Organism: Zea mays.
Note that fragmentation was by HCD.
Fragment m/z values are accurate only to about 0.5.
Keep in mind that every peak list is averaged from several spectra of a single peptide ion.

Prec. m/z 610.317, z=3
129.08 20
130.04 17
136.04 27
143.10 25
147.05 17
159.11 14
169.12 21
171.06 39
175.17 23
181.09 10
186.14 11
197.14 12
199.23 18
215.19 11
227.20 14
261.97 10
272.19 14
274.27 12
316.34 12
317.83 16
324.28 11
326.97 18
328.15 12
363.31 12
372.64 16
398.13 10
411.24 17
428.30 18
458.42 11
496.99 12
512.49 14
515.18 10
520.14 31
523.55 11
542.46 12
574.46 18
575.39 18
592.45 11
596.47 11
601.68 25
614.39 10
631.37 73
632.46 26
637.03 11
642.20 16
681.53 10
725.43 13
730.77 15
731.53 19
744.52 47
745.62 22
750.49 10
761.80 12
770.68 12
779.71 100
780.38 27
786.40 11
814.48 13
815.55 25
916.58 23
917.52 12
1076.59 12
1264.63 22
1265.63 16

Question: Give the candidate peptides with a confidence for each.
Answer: VATPPVSTC[+57.0215]TALGYHVR
Confidence: very high
Not ruled out: n/a

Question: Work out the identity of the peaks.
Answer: y14++ = 779.71, y5 = 631.37, y6 = 744.52, b2 = 171.06, y14+++ = 520.14, imm(Y) = 136.04, y5 13C = 632.46, y7 = 815.55, a2 = 143.10, y8 = 916.58, y1 = 175.17, y6 13C = 745.62, y11 = 1264.63, y4 = 574.46, y3 = 411.24, y11 13C = 1265.63, b3 = 272.19, y2 = 274.27, y9 = 1076.59, y5++ = 316.34, y8 13C = 917.52, y5-NH3 = 614.39